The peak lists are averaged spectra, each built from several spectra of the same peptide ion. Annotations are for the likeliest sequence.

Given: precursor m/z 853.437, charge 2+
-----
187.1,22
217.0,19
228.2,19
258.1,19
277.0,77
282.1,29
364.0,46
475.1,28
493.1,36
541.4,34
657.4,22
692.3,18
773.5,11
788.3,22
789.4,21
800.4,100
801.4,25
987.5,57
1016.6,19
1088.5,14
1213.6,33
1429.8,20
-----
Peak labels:
800.4	y8
1213.6	y12
1429.8	y14 +SE
277.0	b2 +M(+15.99)E
364.0	b3 +S
493.1	b4 +E
228.2	y2-18
475.1	b4-18
692.3	a6
1088.5	a10
801.4	y8 M+1
Possible sequences:
1. M(+15.99)ESEQVSVLPASSVVK (prob. 90%)
Mods: oxidation on M1 | Share of listed intensity explained: 60% | Cleavages seen: 4 of 15 | Order not fixed by the main ion series: M1-E2, Q5-V8, L9-K16

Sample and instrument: The biological material was derived from Zea mays. Fragmentation mode: HCD. Fragments were measured at unit resolution, so match them within 0.5 m/z.